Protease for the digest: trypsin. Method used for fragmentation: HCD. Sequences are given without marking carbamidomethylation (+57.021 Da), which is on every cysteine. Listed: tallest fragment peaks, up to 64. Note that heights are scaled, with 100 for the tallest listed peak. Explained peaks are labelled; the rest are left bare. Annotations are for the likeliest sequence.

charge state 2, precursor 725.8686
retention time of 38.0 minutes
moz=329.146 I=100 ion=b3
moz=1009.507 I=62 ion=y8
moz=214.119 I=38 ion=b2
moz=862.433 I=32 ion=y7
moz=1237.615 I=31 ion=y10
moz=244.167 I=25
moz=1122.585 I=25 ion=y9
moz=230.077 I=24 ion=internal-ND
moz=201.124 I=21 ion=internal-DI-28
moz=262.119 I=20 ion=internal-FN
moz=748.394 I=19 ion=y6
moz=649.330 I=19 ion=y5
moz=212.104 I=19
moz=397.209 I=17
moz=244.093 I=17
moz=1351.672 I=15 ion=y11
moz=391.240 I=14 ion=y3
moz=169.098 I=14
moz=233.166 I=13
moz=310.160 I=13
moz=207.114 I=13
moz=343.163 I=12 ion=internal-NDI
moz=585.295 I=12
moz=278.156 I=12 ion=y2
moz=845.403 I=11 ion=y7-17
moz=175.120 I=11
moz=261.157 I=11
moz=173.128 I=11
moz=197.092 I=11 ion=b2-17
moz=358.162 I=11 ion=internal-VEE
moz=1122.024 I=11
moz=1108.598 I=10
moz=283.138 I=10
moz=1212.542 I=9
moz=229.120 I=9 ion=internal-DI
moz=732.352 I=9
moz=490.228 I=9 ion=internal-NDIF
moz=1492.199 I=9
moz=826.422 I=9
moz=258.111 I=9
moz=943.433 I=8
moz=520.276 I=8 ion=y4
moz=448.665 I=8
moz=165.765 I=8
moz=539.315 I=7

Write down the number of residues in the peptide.
Number of residues: 12.

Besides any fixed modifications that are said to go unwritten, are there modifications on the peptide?
No, none to report.

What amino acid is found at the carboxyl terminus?
Lysine, written K.

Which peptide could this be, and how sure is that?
{"VNDIFNVEEIMK": "high, 99%"}